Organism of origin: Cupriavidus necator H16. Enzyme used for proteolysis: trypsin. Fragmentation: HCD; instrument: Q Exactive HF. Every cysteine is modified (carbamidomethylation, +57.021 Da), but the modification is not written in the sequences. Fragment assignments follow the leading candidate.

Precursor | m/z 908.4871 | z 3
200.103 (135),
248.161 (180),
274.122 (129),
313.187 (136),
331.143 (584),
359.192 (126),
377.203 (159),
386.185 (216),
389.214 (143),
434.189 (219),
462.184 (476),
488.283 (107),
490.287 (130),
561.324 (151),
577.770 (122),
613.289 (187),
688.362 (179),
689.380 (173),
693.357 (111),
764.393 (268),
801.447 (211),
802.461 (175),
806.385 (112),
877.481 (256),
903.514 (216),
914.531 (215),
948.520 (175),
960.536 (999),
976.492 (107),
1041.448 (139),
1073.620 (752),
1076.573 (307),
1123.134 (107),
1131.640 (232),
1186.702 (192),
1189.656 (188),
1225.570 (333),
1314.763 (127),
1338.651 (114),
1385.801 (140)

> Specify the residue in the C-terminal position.
It is lysine (K).

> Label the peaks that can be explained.
int(AQ) 200.103 | y2 248.161 | b2 274.122 | int(IAQ) 313.187 | b3 331.143 | y3-H2O 359.192 | y3 377.203 | a4 434.189 | b4 462.184 | y4 490.287 | y5 561.324 | y6 689.380 | y7 802.461 | y8 903.514 | y9 960.536 | b11 1041.448 | y10 1073.620 | y23-NH3^2 1123.134 | y23^2 1131.640 | y11 1186.702 | b13 1225.570 | y12 1314.763 | b14 1338.651 | y13 1385.801

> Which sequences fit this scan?
* ICGMPPPSSGGIAIAQILGTLQALETK | very high

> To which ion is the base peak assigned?
Assignment for m/z 960.536: y9, i.e. the last 9 residues (GTLQALETK), charge 1+.